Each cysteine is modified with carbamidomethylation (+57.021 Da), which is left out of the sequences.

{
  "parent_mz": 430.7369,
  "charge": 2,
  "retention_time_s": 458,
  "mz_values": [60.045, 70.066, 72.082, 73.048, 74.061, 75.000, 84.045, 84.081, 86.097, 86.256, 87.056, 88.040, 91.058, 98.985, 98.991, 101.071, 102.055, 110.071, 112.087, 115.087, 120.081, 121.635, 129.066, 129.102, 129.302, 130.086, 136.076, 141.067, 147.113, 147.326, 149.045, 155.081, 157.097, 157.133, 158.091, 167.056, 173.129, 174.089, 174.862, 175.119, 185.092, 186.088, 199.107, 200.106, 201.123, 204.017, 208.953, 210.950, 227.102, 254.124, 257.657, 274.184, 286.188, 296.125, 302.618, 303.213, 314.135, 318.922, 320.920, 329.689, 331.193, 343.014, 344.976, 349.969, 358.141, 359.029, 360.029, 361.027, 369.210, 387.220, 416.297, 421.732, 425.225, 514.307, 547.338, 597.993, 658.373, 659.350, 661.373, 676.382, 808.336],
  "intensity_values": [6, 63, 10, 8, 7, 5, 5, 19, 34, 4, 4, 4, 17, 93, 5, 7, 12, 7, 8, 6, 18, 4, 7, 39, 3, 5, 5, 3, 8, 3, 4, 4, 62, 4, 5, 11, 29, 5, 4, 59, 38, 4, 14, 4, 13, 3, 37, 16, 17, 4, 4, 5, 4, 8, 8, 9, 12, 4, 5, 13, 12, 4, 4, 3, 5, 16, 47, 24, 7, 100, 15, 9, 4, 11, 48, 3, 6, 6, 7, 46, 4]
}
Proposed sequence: SPEMLKR
Estimated probability: 0.99
Mods: none
Chemical formula: C36H65N11O11S
Monoisotopic mass: 859.4586 Da
Error: +0.8 ppm
Bond coverage: 6 of 6
Organism: Aspergillus brasiliensis
Observed mass: 859.459 Da
Order not shown by the fragments: none
Assigned peaks:
60.045 a1
70.066 imm. P
84.045 imm. E-H2O
84.081 imm. K-NH3
86.097 imm. L/I
102.055 imm. E
112.087 imm. R-NH3
157.097 a2
158.091 y1-NH3
175.119 y1
185.092 b2
199.107 int PE-CO
227.102 int PE
286.188 y2-NH3
296.125 b3-H2O
303.213 y2
314.135 b3
329.689 y5-H2O^2+
358.141 int PEM
387.220 y6^2+
416.297 y3
421.732 precursor-H2O^2+
547.338 y4
658.373 y5-H2O
659.350 y5-NH3
676.382 y5

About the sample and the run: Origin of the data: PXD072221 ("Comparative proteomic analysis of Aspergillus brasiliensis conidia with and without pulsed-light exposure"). Sample origin: Aspergillus brasiliensis CBS 101740. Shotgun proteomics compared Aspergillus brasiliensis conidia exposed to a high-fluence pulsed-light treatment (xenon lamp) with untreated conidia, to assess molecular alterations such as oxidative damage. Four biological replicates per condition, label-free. Sample details: strain: CBS 101740; material: conidia; treatment: untreated control; dose: 0 J/cm2. For digestion, trypsin was used. Mass spectrometer used: Q Exactive HF.